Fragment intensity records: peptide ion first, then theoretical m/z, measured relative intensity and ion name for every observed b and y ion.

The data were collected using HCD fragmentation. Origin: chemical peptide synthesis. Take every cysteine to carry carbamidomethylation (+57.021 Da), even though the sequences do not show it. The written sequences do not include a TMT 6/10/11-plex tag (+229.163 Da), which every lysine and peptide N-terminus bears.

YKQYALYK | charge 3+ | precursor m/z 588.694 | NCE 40
375.749,0.30 <b2++>;376.276,0.77 <y1>;
393.234,0.33 <b1>;439.779,0.72 <b3++>;
521.310,0.91 <b4++>;539.339,0.95 <y2>;
556.829,1.00 <b5++>;613.371,0.44 <b6++>;
652.423,0.59 <y3>;686.424,0.23 <y7++>;
694.903,0.11 <b7++>;723.460,0.69 <y4>;
750.491,0.09 <b2>;878.550,0.15 <b3>;
886.524,0.43 <y5>;1014.582,0.21 <y6>;
1041.613,0.19 <b4>;1112.651,0.20 <b5>;
1225.734,0.11 <b6>;1388.798,0.02 <b7>

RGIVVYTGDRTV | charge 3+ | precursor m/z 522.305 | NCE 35
118.086,0.13 <y1>;193.639,0.09 <b1++>;
219.134,0.16 <y2>;222.150,0.23 <b2++>;
278.692,0.21 <b3++>;328.226,0.46 <b4++>;
375.235,0.47 <y3>;377.760,0.71 <b5++>;
459.292,0.39 <b6++>;509.816,0.17 <b7++>;
538.327,0.12 <b8++>;547.283,0.62 <y5>;
556.377,0.15 <b3>;595.840,0.49 <b9++>;
648.331,1.00 <y6>;655.445,0.33 <b4>;
754.514,0.34 <b5>;811.394,0.82 <y7>;
910.463,0.26 <y8>

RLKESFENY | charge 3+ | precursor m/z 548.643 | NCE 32
182.081,0.35 <y1>;193.639,0.05 <b1++>;
296.124,0.12 <y2>;386.271,0.03 <b1>;
428.810,0.04 <b3++>;493.332,0.22 <b4++>;
499.355,0.01 <b2>;536.848,0.15 <b5++>;
610.382,0.26 <b6++>;674.903,1.00 <b7++>;
731.925,0.95 <b8++>

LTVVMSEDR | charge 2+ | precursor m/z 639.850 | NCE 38
175.119,1.00 <y1>;290.146,0.47 <y2>;
343.254,0.38 <b1>;444.302,0.24 <b2>;
543.370,0.36 <b3>;637.261,0.07 <y5>;
642.439,0.45 <b4>;736.329,0.11 <y6>;
773.479,0.19 <b5>;835.398,0.10 <y7>;
860.511,0.11 <b6>;936.445,0.26 <y8>;
989.554,0.08 <b7>;1104.581,0.17 <b8>

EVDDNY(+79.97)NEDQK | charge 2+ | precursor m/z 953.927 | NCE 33
359.213,0.33 <b1>;376.276,0.35 <y1>;
458.281,0.22 <b2>;504.334,1.00 <y2>;
573.308,0.60 <b3>;619.361,0.21 <y3>;
688.335,0.58 <b4>;748.404,0.08 <y4>;
802.378,0.09 <b5>;862.447,0.16 <y5>;
1045.408,0.08 <b6>;1159.451,0.07 <b7>;
1219.519,0.28 <y7>;1288.493,0.10 <b8>;
1334.546,0.20 <y8>;1403.520,0.44 <b9>;
1449.573,0.12 <y9>;1531.579,0.06 <b10>

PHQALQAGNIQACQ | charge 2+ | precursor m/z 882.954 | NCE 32
147.076,0.26 <y1>;307.107,0.63 <y2>;
378.144,0.16 <y3>;464.282,0.11 <b2>;
488.282,0.22 <b7++>;506.203,0.11 <y4>;
516.793,0.23 <b8++>;573.815,1.00 <b9++>;
592.340,0.16 <b3>;619.287,0.03 <y5>;
630.357,0.68 <b10++>;663.378,0.20 <b4>;
694.386,0.32 <b11++>;729.904,0.25 <b12++>;
776.462,0.28 <b5>;790.351,0.01 <y7>;
809.920,0.03 <b13++>;861.388,0.02 <y8>;
904.520,0.29 <b6>;975.557,0.17 <b7>;
1032.579,0.08 <b8>;1146.622,0.24 <b9>;
1259.706,0.20 <b10>;1387.764,0.15 <b11>;
1458.802,0.08 <b12>

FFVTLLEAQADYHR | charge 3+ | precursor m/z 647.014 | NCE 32
175.119,0.13 <y1>;238.124,0.02 <y3++>;
295.638,0.01 <y4++>;312.178,0.08 <y2>;
331.156,0.04 <y5++>;377.239,0.03 <b1>;
395.186,0.05 <y6++>;430.704,0.11 <y7++>;
475.241,0.25 <y3>;495.225,0.06 <y8++>;
524.307,0.12 <b2>;551.767,0.07 <y9++>;
590.268,0.26 <y4>;608.309,0.02 <y10++>;
623.375,0.24 <b3>;661.305,0.54 <y5>;
724.423,0.74 <b4>;789.364,0.48 <y6>;
837.507,1.00 <b5>;860.401,0.61 <y7>;
950.591,0.26 <b6>;989.444,0.54 <y8>;
1079.634,0.16 <b7>;1102.528,0.18 <y9>;
1150.671,0.07 <b8>;1215.612,0.02 <y10>

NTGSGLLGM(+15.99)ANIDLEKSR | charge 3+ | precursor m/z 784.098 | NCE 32
310.208,0.15 <y3++>;344.213,0.15 <b1>;
431.271,1.00 <y5++>;445.261,0.08 <b2>;
637.867,0.08 <y9++>;646.336,0.15 <b5>;
759.420,0.31 <b6>;872.504,0.23 <b7>;
929.525,0.08 <b8>;976.562,0.15 <y6>

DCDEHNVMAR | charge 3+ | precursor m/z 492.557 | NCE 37
175.119,0.70 <y1>;246.156,0.11 <y2>;
345.197,0.14 <b1>;364.187,0.19 <y6++>;
377.197,0.30 <y3>;428.708,0.02 <y7++>;
443.682,0.21 <b5++>;476.265,0.36 <y4>;
500.703,0.26 <b6++>;505.228,0.09 <b2>;
550.237,0.05 <b7++>;590.308,0.75 <y5>;
620.255,1.00 <b3>;727.367,0.12 <y6>;
749.297,0.72 <b4>;886.356,0.02 <b5>

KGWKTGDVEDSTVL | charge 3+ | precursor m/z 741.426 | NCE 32
132.102,0.20 <y1>;231.170,0.55 <y2>;
294.218,0.15 <b1++>;587.428,0.15 <b1>;
594.397,0.20 <b4++>;644.921,0.10 <b5++>;
730.945,1.00 <b7++>;780.479,0.15 <b8++>;
845.001,0.30 <b9++>;902.514,0.90 <b10++>;
946.030,0.65 <b11++>;996.554,0.90 <b12++>;
1046.088,0.10 <b13++>